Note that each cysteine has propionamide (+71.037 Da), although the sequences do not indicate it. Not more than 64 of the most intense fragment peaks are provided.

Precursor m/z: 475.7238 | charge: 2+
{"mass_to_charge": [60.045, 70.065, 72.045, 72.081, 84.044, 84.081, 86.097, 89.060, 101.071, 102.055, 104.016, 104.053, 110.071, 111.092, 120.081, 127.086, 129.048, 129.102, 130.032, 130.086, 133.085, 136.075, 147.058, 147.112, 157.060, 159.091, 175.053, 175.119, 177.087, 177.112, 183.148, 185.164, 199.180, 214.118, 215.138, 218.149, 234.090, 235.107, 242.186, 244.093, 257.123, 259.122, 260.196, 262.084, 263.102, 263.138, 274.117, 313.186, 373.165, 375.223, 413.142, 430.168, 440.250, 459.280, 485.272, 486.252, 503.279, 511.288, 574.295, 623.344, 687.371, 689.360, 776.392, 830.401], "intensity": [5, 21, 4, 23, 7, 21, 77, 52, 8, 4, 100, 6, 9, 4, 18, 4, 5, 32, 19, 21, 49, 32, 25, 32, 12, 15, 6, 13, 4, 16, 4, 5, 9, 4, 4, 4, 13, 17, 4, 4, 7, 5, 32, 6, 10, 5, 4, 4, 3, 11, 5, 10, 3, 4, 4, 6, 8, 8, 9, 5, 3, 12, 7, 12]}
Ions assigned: {"y_1": 147.112, "y_2": 260.196, "y_3": 375.223, "y_4": 503.279, "y_5": 689.360, "y_6": 776.392, "b_2": 262.084, "y_1-H2O": 129.102, "y_1-NH3": 130.086, "y_2-H2O": 242.186, "y_4-H2O": 485.272, "y_4-NH3": 486.252, "a_1": 147.058, "a_2": 234.090, "int(WQD)": 430.168, "Imm-S": 60.045, "Imm-Q-NH3": 84.044, "Imm-K-NH3": 84.081, "Imm-L/I": 86.097, "Imm-Q": 101.071, "Imm-W": 159.091}
Hits:
#1 CSWQDLK - 99%
PTMs: only the fixed ones | Formula: C41H63N11O13S | Mass error: +0.3 ppm | Explained intensity: 40% | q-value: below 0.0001 | Observed mass: 949.433 Da

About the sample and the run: The sample analysed here came from Homo sapiens. The sample: strain: SH-SY5Y; material: cell lysate tryptic digest (pooled, untreated cells); treatment: none (unconverted control digest); dose: none. The digest was prepared with trypsin. The instrument used was Q Exactive.